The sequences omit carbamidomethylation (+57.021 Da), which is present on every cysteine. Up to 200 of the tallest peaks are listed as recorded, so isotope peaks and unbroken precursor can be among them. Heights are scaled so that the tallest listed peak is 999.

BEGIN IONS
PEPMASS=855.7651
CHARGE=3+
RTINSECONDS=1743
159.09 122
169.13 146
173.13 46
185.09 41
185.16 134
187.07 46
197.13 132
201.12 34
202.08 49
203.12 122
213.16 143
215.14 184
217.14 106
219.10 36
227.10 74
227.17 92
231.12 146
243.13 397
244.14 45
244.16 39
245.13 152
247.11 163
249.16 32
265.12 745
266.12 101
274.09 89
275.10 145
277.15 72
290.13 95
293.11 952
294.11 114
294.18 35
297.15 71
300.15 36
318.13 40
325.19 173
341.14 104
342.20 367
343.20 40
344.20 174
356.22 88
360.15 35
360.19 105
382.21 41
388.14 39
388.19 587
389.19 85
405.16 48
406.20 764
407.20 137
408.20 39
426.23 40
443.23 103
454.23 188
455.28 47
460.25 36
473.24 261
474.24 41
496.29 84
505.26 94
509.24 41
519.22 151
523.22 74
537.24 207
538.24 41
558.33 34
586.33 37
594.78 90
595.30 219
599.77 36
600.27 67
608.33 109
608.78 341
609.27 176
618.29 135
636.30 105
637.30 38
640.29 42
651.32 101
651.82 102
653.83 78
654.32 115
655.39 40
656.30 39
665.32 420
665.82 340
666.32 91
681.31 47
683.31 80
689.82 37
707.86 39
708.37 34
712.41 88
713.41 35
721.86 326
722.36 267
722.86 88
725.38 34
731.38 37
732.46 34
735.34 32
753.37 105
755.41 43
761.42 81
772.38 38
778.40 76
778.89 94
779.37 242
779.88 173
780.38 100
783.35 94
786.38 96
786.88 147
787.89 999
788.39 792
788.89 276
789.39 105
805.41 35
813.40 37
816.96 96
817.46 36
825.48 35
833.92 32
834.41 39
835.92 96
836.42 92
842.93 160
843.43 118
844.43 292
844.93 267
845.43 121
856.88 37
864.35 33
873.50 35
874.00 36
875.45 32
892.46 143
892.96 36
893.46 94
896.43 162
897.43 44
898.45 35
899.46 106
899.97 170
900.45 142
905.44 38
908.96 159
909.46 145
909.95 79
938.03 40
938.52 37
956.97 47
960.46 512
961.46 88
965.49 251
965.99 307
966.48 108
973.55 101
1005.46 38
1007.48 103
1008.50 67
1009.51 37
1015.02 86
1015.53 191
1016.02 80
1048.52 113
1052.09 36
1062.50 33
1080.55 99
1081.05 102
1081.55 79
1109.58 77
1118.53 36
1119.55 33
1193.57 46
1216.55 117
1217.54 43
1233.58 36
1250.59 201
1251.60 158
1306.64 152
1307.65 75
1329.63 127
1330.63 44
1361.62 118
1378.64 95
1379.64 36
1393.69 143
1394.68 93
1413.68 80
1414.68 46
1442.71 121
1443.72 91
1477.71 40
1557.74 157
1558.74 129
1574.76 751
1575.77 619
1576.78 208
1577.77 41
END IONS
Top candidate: EYLMVIEIPVQGWDHGTTHLIN
Reliability: high, 99%
Next best: none
Formula: C117H177N29O34S
Theoretical neutral mass: 2564.2733 Da
Precursor error: +0.0 ppm
Explained intensity: 62%
From protein: Tumor necrosis factor alpha-induced protein 3 (TNFAIP3, P21580)
Taxon: Homo sapiens
Fragment assignments: imm. W at 159.09; internal PV-CO at 169.13; internal VI-CO at 185.16; internal PV at 197.13; internal MV-CO at 203.12; internal VI at 213.16; internal IE-CO at 215.14; internal LM-CO at 217.14; internal LI at 227.17; internal MV at 231.12; internal IE at 243.13; internal IE isotope at 244.14; internal LM at 245.13; internal YL-CO at 249.16; a2 at 265.12; a2 isotope at 266.12; b2-H2O at 275.10; internal YL at 277.15; b2 at 293.11; b2 isotope at 294.11; internal PVQ at 325.19; y3-NH3 at 342.20; y3-NH3 isotope at 343.20; internal LMV at 344.20; internal IEI at 356.22; internal PVQG at 382.21; b3-H2O at 388.19; b3-H2O isotope at 389.19; b3 at 406.20; b3 isotope at 407.20; internal YLM at 408.20; internal VIEI at 455.28; internal MVIE at 473.24; internal MVIE isotope at 474.24; y4 at 496.29; a4 at 509.24; b4-H2O at 519.22; b4 at 537.24; b4 isotope at 538.24; b5-H2O at 618.29; b5 at 636.30; b5 isotope at 637.30; y12-NH3++ at 681.31; internal PVQGWD at 683.31; y12++ at 689.82; b6-H2O at 731.38; y7 at 755.41; y14-NH3++ at 779.37; y14-NH3++ isotope at 779.88; y14-NH3++ 2nd isotope at 780.38; y14++ at 787.89; y14++ isotope at 788.39; y14++ 2nd isotope at 788.89; y14++ 3rd isotope at 789.39; y15-NH3++ at 835.92; y15-NH3++ isotope at 836.42; y15++ at 844.43; y15++ isotope at 844.93; y15++ 2nd isotope at 845.43; y8 at 892.46; y8 isotope at 893.46; y16++ at 908.96; y16++ isotope at 909.46; y16++ 2nd isotope at 909.95; y17-NH3++ at 956.97; y17++ at 965.49; y17++ isotope at 965.99; y17++ 2nd isotope at 966.48; y9 at 1007.48; y18++ at 1015.02; y18++ isotope at 1015.53; y18++ 2nd isotope at 1016.02; y19++ at 1080.55; y19++ isotope at 1081.05; y19++ 2nd isotope at 1081.55; y10 at 1193.57; y11 at 1250.59; y11 isotope at 1251.60; y12-NH3 at 1361.62; y12 at 1378.64; y12 isotope at 1379.64; y13 at 1477.71; y14-NH3 at 1557.74; y14-NH3 isotope at 1558.74; y14 at 1574.76; y14 isotope at 1575.77; y14 2nd isotope at 1576.78; y14 3rd isotope at 1577.77

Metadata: Derived from Homo sapiens. Fragmented by HCD.